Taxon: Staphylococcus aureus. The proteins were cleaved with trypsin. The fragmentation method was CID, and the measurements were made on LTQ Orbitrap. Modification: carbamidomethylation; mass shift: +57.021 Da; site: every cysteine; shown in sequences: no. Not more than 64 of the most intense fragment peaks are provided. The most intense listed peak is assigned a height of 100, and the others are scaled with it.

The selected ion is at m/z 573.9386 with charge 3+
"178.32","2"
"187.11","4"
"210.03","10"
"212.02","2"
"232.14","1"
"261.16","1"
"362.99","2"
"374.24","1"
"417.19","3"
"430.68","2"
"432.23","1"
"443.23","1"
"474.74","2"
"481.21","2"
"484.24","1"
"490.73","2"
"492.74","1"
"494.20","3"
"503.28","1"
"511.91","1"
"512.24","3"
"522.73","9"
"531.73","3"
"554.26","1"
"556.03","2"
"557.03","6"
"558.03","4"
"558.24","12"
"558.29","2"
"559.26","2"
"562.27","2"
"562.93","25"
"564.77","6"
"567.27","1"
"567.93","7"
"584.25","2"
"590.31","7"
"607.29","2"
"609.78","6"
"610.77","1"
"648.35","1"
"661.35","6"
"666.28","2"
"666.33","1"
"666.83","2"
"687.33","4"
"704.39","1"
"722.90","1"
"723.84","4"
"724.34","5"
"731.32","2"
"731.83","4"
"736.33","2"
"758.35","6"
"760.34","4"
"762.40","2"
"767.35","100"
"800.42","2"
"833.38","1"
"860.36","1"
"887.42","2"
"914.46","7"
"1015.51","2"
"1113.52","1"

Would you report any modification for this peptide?
The answer is yes: oxidation on M12.

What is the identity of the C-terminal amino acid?
That is arginine (R).

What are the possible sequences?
{"SVSDLTHFPEIM[Oxidation]DGR": "99%"}

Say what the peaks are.
187.11 b2, 232.14 y2, 417.19 y7++, 484.24 b5-H2O, 490.73 y8++, 492.74 b9++, 494.20 y4, 511.91 y13+++, 559.26 y9++, 567.93 p-H2O+++, 607.29 y5, 609.78 y10++, 666.33 y11++, 723.84 y12++, 724.34 y12++ isotope, 736.33 y6, 758.35 y13-H2O++, 767.35 y13++, 833.38 y7, 887.42 b8, 1113.52 b10